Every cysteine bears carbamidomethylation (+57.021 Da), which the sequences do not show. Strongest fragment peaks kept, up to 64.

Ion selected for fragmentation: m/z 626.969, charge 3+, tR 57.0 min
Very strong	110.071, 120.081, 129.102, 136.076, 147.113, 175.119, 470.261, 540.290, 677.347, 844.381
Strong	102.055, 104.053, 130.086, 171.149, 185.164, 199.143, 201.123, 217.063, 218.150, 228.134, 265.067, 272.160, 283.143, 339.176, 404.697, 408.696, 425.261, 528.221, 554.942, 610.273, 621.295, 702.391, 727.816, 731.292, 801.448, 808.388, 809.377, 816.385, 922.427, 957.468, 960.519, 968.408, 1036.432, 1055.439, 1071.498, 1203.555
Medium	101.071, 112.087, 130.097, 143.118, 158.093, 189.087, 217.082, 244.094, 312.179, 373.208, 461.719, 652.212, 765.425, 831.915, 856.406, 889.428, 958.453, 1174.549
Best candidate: TDADRDGIINMHDLHR
Match confidence: near certain
Modified residues: none
Chemical formula: C76H123N27O27S
Theoretical neutral mass: 1877.8802 Da
From protein: EF-hand calcium-binding domain-containing protein 6 (EFCAB6, Q5THR3)
Organism: Homo sapiens
Measured neutral mass: 1877.885 Da
Order not shown by the fragments: A3-G7
Assignments:
175.119 → y1
312.179 → y2
425.261 → y3
540.290 → y4
677.347 → y5
339.176 → y5^2
808.388 → y6
404.697 → y6^2
922.427 → y7
461.719 → y7^2
831.915 → y14^2
554.942 → y14^3
889.428 → y15^2
217.082 → b2
731.292 → b7
844.381 → b8
957.468 → b9
1071.498 → b10
727.816 → b13^2
158.093 → y1-NH3
189.087 → a2
816.385 → a8
621.295 → parent-NH3^3
228.134 → int IN
104.053 → imm. M
110.071 → imm. H
112.087 → imm. R-NH3

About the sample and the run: Taxon: Homo sapiens. Experimental condition: material: ejaculated spermatozoa. The proteins underwent trypsin digestion. The spectra were recorded with HCD fragmentation.